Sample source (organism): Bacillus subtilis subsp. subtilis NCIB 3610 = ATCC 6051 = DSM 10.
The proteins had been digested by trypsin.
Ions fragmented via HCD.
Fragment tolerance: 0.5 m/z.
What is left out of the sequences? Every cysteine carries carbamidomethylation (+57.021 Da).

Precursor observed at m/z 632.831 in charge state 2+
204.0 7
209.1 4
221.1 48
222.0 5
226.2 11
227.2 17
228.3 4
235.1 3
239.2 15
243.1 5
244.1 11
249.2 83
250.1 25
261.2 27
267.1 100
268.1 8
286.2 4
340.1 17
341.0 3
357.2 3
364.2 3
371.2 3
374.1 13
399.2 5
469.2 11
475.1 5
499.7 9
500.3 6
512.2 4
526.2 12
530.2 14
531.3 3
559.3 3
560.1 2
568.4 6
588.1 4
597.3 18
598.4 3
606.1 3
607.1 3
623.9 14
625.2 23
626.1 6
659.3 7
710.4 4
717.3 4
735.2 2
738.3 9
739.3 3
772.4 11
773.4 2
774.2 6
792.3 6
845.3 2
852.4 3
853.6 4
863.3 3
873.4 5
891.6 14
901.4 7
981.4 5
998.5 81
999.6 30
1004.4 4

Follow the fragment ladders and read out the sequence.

In neutral form, the 2+ precursor at m/z 632.831 has a mass of 1263.647 Da.

y fragments, read from the C-terminus, starting with one water and one proton (19.018):
y2 261.2: +242.2 = a gap, perhaps E + L/I, or K/Q + N
y3 374.1: +112.9 = L/I
y ion 530.2: +156.1 = a gap, perhaps R, or G + V
y ion 659.3: +129.1 = E
y ion 772.4: +113.1 = L/I
y ion 901.4: +129.0 = E
y ion 998.5: +97.1 = P
End of the y ladder to MH+: 266.2 = a gap, perhaps E + H

In the b series, reading runs from the N-terminus and begins at a proton (1.007):
b2 267.1: +266.1 = a gap, perhaps E + H
b3 364.2: +97.1 = P
b5 606.1: +241.9 = a gap, perhaps E + L/I, or K/Q + N
b6 735.2: +129.1 = E
b7 792.3: +57.1 = G
b9 1004.4: +212.1 = a gap, perhaps D + P, or L/I + V
From the end of the b ladder to the whole peptide (MH+, less water): 242.2 = a gap, perhaps E + L/I, or K/Q + N

The complement of y 374.1 lies 99.3 from b 792.3: V

Partial sequence: [gap 266.1]PELEGVL[gap 242.2]. Mass does not tell L from I, so L stands for either.

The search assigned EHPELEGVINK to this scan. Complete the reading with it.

266.1 = EH (calculated 266.102)
242.2 = NK (calculated 242.138)
The whole peptide comes to 1263.646 Da, against 1263.647 measured.

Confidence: 0.99
Peaks accounted for:
* 243.1 = y2-H2O
* 244.1 = y2-NH3
* 249.2 = b2-H2O
* 261.2 = y2
* 267.1 = b2
* 357.2 = y3-NH3
* 364.2 = b3
* 374.1 = y3
* 475.1 = b4-H2O
* 499.7 = y9++
* 530.2 = y5
* 531.3 = y5 iso1
* 588.1 = b5-H2O
* 606.1 = b5
* 623.9 = prec-H2O++
* 659.3 = y6
* 717.3 = b6-H2O
* 735.2 = b6
* 772.4 = y7
* 773.4 = y7 iso1
* 774.2 = b7-H2O
* 792.3 = b7
* 873.4 = b8-H2O
* 901.4 = y8
* 981.4 = y9-NH3
* 998.5 = y9
* 999.6 = y9 iso1
* 1004.4 = b9